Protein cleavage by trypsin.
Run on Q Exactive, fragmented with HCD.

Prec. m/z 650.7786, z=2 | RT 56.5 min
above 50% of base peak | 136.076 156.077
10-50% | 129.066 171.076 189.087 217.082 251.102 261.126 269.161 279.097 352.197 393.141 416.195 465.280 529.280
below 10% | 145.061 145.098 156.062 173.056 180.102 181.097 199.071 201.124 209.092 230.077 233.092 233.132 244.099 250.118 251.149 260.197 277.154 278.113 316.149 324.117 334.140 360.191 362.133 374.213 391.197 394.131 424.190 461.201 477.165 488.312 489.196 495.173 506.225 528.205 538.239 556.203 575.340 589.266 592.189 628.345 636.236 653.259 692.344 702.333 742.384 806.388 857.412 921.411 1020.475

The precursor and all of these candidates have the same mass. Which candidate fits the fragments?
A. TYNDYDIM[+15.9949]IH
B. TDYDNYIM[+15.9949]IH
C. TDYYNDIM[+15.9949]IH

B, TDYDNYIM[+15.9949]IH.

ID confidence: 99%
Ions assigned: Y immonium 136.08 | y1 156.08 | a2 189.09 | b2-H2O 199.07 | b2 217.08 | int(DN) 230.08 | int(IM[+15.9949]-CO) 233.13 | int(NY-CO) 250.12 | int(DY-CO) 251.10 | y2-H2O 251.15 | int(IM[+15.9949]) 261.13 | y2 269.16 | int(YI) 277.15 | int(NY) 278.11 | int(DY) 279.10 | y3-CH4SO 352.20 | b3-H2O 362.13 | int(IM[+15.9949]I) 374.21 | int(NYI) 391.20 | int(YDN) 393.14 | y3 416.20 | int(YIM[+15.9949]) 424.19 | y4-CH4SO 465.28 | b4-H2O 477.17 | b4 495.17 | int(DNYI) 506.23 | y4 529.28 | int(YDNY) 556.20 | b5-NH3 592.19 | y5-CH4SO 628.35 | y5 692.34 | y6-CH4SO 742.38 | y6 806.39 | y7-CH4SO 857.41 | y7 921.41 | y8-CH4SO 1020.48